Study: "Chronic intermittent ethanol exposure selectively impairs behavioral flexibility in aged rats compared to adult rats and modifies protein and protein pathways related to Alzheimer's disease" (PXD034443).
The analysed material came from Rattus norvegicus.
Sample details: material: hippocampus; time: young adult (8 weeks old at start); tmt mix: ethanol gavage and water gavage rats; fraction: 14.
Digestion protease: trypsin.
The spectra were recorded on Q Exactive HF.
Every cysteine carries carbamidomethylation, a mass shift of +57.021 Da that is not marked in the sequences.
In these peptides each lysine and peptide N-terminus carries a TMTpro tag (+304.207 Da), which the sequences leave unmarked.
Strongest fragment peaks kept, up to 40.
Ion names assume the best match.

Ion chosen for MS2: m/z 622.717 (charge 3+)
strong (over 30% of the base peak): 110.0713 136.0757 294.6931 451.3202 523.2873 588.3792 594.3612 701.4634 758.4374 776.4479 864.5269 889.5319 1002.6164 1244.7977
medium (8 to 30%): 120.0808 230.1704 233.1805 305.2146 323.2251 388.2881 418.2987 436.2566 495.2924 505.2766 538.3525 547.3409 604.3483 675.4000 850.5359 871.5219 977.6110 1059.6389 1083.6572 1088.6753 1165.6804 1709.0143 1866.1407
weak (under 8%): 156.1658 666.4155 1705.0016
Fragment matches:
y1 +K 451.3202
y2 +H 588.3792
y2++ 294.6931
y3 +I 701.4634
y4 +Y 864.5269
y5 +L 977.6110
b1 +I 418.2987
b2 +E 547.3409
b4 +GA 675.4000
b5 +T 776.4479
b6 +L 889.5319
b7 +L 1002.6164
b8 +Y 1165.6804
b5-H2O 758.4374
b6-H2O 871.5219
p 1866.1407
H immonium 110.0713
Y immonium 136.0757
cleaved tag 305.2146
Candidate: IEGATLLYIHK - 99%
PTMs: only the fixed ones
Elemental formula: C75[13C]14H146N16[15N]4O22
Calculated monoisotopic mass: 1865.1272 Da
Intensity explained: 67%
Bond coverage: 9 of 10
From protein: Exocyst complex component 8 (Exoc8, O54924)
Residues: 439-449
Protein's organism: Rattus norvegicus
Neutral mass: 1865.129 Da